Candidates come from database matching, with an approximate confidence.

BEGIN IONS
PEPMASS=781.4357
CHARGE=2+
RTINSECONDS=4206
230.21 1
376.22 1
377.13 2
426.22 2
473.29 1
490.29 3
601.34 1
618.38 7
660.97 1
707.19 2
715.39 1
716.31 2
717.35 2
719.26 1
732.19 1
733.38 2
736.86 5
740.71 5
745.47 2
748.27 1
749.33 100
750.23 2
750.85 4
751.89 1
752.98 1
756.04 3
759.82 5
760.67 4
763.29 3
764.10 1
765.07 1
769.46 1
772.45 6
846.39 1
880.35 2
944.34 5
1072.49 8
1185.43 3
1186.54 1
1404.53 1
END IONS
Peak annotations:
y1 +K(tmt): 376.22
y3 +QN: 618.38
y4 +D: 733.38
b1 +(tmt)-M(ox): 377.13
b6: 944.34
precursor-H2O 2+: 772.45
Rank 1: (tmt)-M(ox)LPEIDQNK(tmt)
Conf.: very high, 99%
Molecular formula: C62[13C]8H118N14[15N]2O21S; Precursor mass error: -1.2 ppm; Intensity explained: 12%; Bonds covered: 4 of 8; Organism: Mus musculus; Neutral mass: 1560.857 Da; Order not fixed by the main ion series: L2-I5, Q7-N8

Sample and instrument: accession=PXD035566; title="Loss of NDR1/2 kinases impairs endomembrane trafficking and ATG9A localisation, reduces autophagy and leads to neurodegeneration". Sampled organism(s): Mus musculus. Sample details: strain: C57BL/6J background; material: hippocampus; time: postnatal day 20; extract: total proteome (phospho-enrichment flow-through), high-pH reversed-phase fraction; tmt mix: 5 control and 5 Ndr1/2 double knockout hippocampi; fraction: high-pH fraction 4. The protein sample was treated with trypsin for digestion. Recorded with CID fragmentation (instrument: Orbitrap Eclipse). The fragment scans are low resolution (about ±0.5 m/z).